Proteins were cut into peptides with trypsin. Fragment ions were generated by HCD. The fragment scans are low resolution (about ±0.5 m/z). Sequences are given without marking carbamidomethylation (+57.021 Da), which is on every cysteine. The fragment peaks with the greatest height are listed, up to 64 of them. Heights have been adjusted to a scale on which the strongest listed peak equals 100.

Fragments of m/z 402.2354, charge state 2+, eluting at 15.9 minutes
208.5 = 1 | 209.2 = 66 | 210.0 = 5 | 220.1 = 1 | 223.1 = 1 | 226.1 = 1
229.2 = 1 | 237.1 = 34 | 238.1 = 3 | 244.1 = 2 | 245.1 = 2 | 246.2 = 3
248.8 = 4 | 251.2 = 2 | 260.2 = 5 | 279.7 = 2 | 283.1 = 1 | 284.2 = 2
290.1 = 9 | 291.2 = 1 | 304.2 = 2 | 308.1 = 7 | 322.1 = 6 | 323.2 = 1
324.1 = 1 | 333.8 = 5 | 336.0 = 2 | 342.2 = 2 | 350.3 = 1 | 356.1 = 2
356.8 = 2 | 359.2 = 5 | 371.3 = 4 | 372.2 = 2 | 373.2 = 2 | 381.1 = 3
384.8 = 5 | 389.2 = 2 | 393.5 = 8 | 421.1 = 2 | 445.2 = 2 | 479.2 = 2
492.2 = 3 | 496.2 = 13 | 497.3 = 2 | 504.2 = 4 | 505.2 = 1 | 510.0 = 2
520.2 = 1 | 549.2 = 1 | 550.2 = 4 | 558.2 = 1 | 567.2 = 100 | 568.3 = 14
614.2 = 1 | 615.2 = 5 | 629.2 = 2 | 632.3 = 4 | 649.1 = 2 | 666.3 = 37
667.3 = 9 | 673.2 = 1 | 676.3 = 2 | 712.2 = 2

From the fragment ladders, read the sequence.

Precursor m/z 402.2354, charge 2+, neutral mass 802.456 Da.

We read the y series from the C-terminus, starting from water plus a proton (19.018):
y2 246.2: +227.2 = a gap (could be A + R, or K/Q + V, or L/I + N, in either order)
y3 359.2: +113.0 = L/I
y4 496.2: +137.0 = H
y5 567.2: +71.0 = A
y6 666.3: +99.1 = V
Last y -> MH+ (whole peptide): 137.2 = H

b series from the N-terminal end, starting value H+ (1.007):
b2 237.1: +236.1 = a gap (could be H + V, in either order)
b3 308.1: +71.0 = A

The steps fix HVAHL[gap 227.2], where a mass stands for residues that they leave open. Mass does not tell L from I, so L stands for either.

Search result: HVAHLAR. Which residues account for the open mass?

The gap of 227.2 is AR, calculated 227.138.
The peptide's calculated mass is 802.456 Da.

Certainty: secure, 99%
Marked peaks: a2 209.2, b2 237.1, y2 246.2, y4^2 248.8, y5^2 284.2, b3-H2O 290.1, b3 308.1, y6^2 333.8, y3-NH3 342.2, y3 359.2, y4 496.2, y4 isotope 497.3, y5-NH3 550.2, y5 567.2, y5 isotope 568.3, y6 666.3, y6 isotope 667.3